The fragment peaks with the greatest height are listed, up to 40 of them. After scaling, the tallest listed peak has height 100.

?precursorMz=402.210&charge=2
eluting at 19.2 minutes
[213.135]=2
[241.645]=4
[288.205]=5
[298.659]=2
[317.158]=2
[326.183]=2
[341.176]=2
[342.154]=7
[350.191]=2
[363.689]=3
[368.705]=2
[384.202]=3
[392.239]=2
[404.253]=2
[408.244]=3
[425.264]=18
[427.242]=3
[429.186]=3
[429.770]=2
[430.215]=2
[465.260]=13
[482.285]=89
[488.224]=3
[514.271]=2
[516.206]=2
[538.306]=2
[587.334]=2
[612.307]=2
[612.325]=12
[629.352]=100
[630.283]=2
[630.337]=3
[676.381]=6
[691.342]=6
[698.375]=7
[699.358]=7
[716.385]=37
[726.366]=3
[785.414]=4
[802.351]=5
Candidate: SSFGHIR
Assignment confidence: 99%
Molecular formula: C35H54N12O10; Intensity explained: 80%; Bonds covered: 5 of 6; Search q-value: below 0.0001; From protein: DNA topoisomerase 1 (topA, A0A3M7TDF8); Organism: Chryseobacterium nematophagum; Neutral mass: 802.405 Da
Annotation: 241.645 -> y4++, 288.205 -> y2, 342.154 -> internal-FGH, 425.264 -> y3, 429.186 -> internal-SFGH, 465.260 -> y4-NH3, 482.285 -> y4, 612.325 -> y5-NH3, 629.352 -> y5, 698.375 -> y6-H2O, 699.358 -> y6-NH3, 716.385 -> y6

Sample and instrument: Organism: Chryseobacterium nematophagum. Sample details: material: culture supernatant (secreted proteins); time: overnight culture; extract: TCA precipitation. Digestion: trypsin. Instrument = timsTOF HT.